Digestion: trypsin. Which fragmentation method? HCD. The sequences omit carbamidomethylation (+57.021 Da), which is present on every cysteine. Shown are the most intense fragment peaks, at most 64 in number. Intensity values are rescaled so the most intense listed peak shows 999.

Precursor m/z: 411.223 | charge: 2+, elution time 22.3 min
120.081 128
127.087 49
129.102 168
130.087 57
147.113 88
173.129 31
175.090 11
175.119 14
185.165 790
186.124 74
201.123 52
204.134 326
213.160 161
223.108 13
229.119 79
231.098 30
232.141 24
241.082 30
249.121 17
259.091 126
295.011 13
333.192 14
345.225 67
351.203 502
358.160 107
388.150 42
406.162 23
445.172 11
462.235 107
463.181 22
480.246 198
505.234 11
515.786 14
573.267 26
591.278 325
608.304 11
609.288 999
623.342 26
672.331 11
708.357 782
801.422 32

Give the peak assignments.
mz,ion
120.081,F immonium
129.102,y1-18
130.087,y1-17
147.113,y1
185.165,a2
186.124,y2-18
201.123,internal VQ(+0.98)-28
204.134,y2
213.160,b2
229.119,internal VQ(+0.98)
231.098,internal Q(+0.98)E-28
241.082,internal Q(+0.98)E-18
259.091,internal Q(+0.98)E
333.192,y3-18
351.203,y3
358.160,internal VQ(+0.98)E
388.150,internal Q(+0.98)EF-18
406.162,internal Q(+0.98)EF
462.235,y4-18
463.181,internal Q(+0.98)EFG
480.246,y4
591.278,y5-18
609.288,y5
708.357,y6

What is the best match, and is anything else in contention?
IVQ(+0.98)EFGK [0.99]